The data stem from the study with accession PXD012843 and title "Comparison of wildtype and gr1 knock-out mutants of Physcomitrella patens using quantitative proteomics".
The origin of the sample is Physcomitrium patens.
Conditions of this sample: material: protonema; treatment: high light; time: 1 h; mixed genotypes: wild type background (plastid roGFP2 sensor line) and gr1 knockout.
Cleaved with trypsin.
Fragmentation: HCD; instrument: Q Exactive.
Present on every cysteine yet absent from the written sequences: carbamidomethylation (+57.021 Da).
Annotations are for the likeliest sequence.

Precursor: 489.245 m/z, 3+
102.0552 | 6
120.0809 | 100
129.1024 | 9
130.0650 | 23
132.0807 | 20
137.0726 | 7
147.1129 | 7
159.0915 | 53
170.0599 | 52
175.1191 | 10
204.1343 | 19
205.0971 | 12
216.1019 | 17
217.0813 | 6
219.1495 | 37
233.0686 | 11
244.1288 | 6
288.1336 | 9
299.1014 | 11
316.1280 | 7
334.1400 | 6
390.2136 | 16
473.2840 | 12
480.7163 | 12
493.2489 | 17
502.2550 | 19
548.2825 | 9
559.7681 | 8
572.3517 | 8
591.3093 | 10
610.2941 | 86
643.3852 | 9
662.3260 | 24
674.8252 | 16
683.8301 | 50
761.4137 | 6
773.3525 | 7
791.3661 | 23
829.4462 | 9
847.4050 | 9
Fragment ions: y1 +R at 175.1191 | y7 at 847.4050 | y8 2+ +R at 502.2550 | y9 2+ +D at 559.7681 | y10 2+ +T at 610.2941 | y11 2+ +F at 683.8301 | y8-H2O 2+ at 493.2489 | y11-H2O 2+ at 674.8252 | a2 at 219.1495 | internal-TD at 217.0813 | imm E at 102.0552 | imm F at 120.0809
Top hit: VFTDRPNEFNAR
Probability: 99%
Calculated mass: 1464.7110 Da | Matched intensity: 47% | Cleavages seen: 6 of 11 | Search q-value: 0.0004 | Organism: Physcomitrium patens | Order taken from the database: P6-A11
Probably co-isolated: WENSAWGK (2+), giving y1 at 147.1129 | y2 at 204.1343 | b2 at 316.1280 | y3 at 390.2136 | y5 at 548.2825 | y6 at 662.3260 | y7 at 791.3661